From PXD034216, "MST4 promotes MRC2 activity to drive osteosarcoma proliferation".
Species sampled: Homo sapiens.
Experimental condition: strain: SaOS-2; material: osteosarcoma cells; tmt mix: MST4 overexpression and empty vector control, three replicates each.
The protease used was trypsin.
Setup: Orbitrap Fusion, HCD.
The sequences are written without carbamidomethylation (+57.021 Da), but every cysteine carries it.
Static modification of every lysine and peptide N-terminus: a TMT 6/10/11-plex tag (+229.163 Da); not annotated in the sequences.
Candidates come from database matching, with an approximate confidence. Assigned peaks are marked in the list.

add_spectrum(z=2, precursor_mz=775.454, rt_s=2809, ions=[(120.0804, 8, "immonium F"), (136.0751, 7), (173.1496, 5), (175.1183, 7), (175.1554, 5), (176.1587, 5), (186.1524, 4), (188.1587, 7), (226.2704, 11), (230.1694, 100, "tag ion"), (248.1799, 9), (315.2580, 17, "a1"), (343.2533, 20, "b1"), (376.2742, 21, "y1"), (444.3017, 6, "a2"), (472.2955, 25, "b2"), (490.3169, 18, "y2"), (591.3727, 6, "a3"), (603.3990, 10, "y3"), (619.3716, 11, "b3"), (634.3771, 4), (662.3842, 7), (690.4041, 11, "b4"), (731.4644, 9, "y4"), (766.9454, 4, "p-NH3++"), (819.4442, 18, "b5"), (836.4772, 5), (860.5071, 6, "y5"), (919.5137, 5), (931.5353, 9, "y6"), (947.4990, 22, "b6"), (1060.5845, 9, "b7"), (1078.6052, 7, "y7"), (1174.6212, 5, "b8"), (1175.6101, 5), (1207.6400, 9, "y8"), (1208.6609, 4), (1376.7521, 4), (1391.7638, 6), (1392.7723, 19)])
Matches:
1. IEFAEQINK (secure)
PTMs: only the fixed ones
Calculated monoisotopic mass: 1548.8917 Da
Intensity explained: 75%
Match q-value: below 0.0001
Protein: Pinin (PNN, Q9H307)
Residues: 272-280
Taxon: Homo sapiens